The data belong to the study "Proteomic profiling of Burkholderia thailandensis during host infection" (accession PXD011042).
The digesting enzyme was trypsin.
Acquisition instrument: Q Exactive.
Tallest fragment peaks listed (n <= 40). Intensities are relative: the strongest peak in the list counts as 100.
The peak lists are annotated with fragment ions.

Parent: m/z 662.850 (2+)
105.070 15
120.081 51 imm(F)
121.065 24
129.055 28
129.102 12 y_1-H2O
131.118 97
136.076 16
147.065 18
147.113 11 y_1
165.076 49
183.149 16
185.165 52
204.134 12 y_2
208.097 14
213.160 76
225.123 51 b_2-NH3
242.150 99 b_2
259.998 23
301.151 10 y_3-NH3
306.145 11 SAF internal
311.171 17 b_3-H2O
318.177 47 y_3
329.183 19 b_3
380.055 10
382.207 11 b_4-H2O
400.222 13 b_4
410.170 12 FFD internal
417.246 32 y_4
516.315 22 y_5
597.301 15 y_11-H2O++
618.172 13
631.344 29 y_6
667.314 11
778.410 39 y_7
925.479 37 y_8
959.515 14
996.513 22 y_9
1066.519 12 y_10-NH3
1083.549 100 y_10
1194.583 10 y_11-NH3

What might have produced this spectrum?
LQSAFFDVVNGK
Chance of being right: 99%

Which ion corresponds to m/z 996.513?
m/z 996.513 corresponds to y_9, i.e. the last 9 residues (AFFDVVNGK), charge 1+.